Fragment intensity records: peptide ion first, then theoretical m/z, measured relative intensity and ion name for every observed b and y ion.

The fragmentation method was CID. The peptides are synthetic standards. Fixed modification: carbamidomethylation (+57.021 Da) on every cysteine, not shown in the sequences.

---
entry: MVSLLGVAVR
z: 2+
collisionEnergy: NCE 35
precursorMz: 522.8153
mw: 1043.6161
mz_values: [175.119, 231.116, 274.187, 318.148, 345.224, 407.761, 431.232, 444.293, 457.295, 501.314, 544.316, 601.338, 614.398, 700.406, 727.482, 771.443, 814.515, 870.512, 913.583]
intensity_values: [40, 170, 120, 50, 190, 30, 80, 130, 30, 999, 370, 70, 370, 100, 90, 100, 749, 60, 30]
assignment: ["y1", "b2", "y2", "b3", "y3", "y8++", "b4", "y4", "y9++", "y5", "b5", "b6", "y6", "b7", "y7", "b8", "y8", "b9", "y9"]

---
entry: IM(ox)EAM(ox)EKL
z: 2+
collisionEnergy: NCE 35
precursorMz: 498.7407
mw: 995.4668
mz_values: [260.197, 261.127, 368.681, 389.239, 390.169, 433.193, 442.199, 461.206, 536.275, 607.312, 608.242, 736.355, 737.284, 865.379, 883.390]
intensity_values: [100, 230, 60, 80, 130, 410, 629, 90, 90, 170, 130, 999, 500, 80, 150]
assignment: ["y2", "b2", "y6++", "y3", "b3", "b7++", "y7++", "b4", "y4", "y5", "b5", "y6", "b6", "b7", "y7"]

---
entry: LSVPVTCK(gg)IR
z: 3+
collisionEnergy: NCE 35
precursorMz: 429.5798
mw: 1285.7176
mz_values: [175.119, 201.123, 288.203, 300.192, 345.689, 396.213, 397.245, 445.747, 494.274, 496.313, 500.268, 543.808, 587.324, 690.372, 791.419]
intensity_values: [30, 100, 60, 20, 30, 80, 10, 10, 999, 20, 10, 819, 270, 30, 20]
assignment: ["y1", "b2", "y2", "b3", "y4++", "y5++", "b4", "y6++", "y7++", "b5", "b8++", "y8++", "y9++", "y4", "y5"]